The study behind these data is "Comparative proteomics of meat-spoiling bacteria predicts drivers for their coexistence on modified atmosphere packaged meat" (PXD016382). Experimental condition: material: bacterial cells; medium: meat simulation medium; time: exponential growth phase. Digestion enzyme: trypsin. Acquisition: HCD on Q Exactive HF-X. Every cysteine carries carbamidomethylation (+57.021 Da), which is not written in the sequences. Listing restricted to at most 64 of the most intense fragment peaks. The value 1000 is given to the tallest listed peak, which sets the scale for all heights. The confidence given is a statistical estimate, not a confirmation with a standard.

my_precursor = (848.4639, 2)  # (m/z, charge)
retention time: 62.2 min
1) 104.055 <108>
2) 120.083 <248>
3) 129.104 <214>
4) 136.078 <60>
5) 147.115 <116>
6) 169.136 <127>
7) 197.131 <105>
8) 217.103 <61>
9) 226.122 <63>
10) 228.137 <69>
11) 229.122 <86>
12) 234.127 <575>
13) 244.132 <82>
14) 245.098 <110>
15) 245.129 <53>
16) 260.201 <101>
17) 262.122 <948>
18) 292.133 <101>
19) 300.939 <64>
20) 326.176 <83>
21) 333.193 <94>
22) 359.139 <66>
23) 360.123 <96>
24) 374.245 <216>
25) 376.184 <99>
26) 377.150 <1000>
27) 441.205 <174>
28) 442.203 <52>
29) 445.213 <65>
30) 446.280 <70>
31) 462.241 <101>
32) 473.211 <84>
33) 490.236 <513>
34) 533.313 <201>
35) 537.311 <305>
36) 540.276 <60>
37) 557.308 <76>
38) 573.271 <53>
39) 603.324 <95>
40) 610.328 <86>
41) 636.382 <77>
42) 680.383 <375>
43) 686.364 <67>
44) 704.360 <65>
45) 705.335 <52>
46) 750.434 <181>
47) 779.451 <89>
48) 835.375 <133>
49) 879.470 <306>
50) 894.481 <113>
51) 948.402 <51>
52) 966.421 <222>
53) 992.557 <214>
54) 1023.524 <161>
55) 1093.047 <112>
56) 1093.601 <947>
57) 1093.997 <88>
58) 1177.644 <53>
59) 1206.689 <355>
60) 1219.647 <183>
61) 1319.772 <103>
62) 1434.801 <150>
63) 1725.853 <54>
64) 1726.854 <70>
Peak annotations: y1 147.115 | y2 260.201 | y3 374.245 | y4 537.311 | y5 636.382 | y7 879.470 | y8 992.557 | y9 1093.601 | y10 1206.689 | y11 1319.772 | y12 1434.801 | b2 262.122 | b3 377.150 | b4 490.236 | b5 603.324 | y1-H2O 129.104 | b2-NH3 245.098 | b3-H2O 359.139 | b3-NH3 360.123 | b4-NH3 473.211 | b6-H2O 686.364 | a2 234.127 | a4 462.241 | int. NL 228.137 | int. DL 229.122 | immonium F 120.083 | immonium Y 136.078
First choice: NFDLITLENVYNLK (secure)
Modifications: none; Elemental formula: C78H122N18O24; Taxon: Brochothrix thermosphacta; Order taken from the database: N1-F2, E8-N9